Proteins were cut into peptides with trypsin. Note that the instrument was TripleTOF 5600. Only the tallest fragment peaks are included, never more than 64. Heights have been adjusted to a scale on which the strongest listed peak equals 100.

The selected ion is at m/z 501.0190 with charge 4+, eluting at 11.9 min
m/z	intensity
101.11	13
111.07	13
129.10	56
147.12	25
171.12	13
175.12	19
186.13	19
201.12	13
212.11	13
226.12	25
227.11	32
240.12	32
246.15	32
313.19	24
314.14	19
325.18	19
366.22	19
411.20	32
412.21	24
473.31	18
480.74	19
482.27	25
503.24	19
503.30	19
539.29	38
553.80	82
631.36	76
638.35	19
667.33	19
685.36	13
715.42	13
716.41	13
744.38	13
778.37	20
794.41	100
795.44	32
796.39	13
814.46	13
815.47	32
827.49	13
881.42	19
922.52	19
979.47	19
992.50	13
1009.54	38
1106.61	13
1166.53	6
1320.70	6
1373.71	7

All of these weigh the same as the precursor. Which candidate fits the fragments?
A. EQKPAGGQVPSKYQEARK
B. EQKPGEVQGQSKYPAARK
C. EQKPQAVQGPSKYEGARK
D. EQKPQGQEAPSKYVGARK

A, i.e. EQKPAGGQVPSKYQEARK. Count of matched b and y ions: 11 for A, 2 for B, 2 for C and 4 for D.

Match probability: 99%
Assigned peaks: 147.12: y1+ | 503.30: y4+ | 631.36: y5+ | 794.41: y6+ | 922.52: y7+ | 1009.54: y8+ | 1106.61: y9+ | 553.80: y9++ | 539.29: y15+++ | 796.39: b8+ | 992.50: b10+ | 1373.71: y12-NH3+ | 778.37: b8-H2O+ | 313.19: int PSK | 411.20: int PAGGQ